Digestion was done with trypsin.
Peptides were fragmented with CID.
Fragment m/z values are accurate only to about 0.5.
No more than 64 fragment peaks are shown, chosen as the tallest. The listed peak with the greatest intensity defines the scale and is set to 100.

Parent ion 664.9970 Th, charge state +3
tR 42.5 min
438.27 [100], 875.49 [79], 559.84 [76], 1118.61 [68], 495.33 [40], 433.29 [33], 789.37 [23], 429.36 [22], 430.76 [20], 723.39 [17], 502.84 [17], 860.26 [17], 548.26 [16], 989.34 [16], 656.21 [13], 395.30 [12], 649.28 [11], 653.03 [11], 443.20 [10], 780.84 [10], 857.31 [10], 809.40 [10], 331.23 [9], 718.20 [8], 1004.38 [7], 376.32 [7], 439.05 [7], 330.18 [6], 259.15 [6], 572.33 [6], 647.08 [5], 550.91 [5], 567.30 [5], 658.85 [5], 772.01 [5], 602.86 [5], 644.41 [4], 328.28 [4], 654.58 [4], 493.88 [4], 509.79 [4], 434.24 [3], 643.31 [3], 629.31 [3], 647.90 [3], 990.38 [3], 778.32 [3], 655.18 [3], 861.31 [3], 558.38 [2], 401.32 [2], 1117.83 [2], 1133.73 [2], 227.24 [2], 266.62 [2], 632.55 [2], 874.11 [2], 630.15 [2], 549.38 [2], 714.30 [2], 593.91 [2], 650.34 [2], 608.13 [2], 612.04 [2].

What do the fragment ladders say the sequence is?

The 3+ precursor at m/z 664.9970 corresponds to a neutral mass of 1991.969 Da.

For the y series, read from the C-terminus and start from water plus a proton (19.018):
y1 376.32: +357.30 = K(+229.16)
y2 433.29: +56.97 = G
y3 548.26: +114.97 = D
y4 649.28: +101.02 = T
y5 778.32: +129.04 = E
y6 875.49: +97.17 = P
y7 1004.38: +128.89 = E
The last y ion falls 988.60 short of MH+, which corresponds to a gap of unknown composition

b ladder, starting at 1.007 for a proton, read from the N-terminus:
b ion 718.20: +717.19 = tentatively K(+229.16) + M, after taking off the terminal +229.16, order unknown
b ion 789.37: +71.17 = A
b ion 860.26: +70.89 = A
b ion 989.34: +129.08 = E
b ion 1118.61: +129.27 = E

Putting the steps together: {717.19}AAEEPETDGK[TMT6plex]. This is not a full sequence.

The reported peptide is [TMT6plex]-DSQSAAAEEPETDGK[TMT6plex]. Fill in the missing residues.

[TMT6plex]-DSQSA accounts for the 717.19 gap (calc. 717.350).
Its calculated mass is 1991.969 Da, and the precursor gives 1991.969.

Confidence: confident, 99%
Peak labels: 438.27 -> y6^2, 875.49 -> y6, 559.84 -> b9^2, 1118.61 -> b9, 495.33 -> b8^2, 433.29 -> y2, 789.37 -> b6, 430.76 -> b7^2, 723.39 -> b12^2, 502.84 -> y7^2, 860.26 -> b7, 548.26 -> y3, 989.34 -> b8, 395.30 -> b6^2, 649.28 -> y4, 780.84 -> b13^2, 857.31 -> y6-H2O, 809.40 -> b14^2, 718.20 -> b5, 1004.38 -> y7, 376.32 -> y1, 567.30 -> y8^2, 602.86 -> y9^2, 434.24 -> y2+i, 990.38 -> b8+i, 778.32 -> y5, 861.31 -> b7+i, 549.38 -> y3+i, 650.34 -> y4+i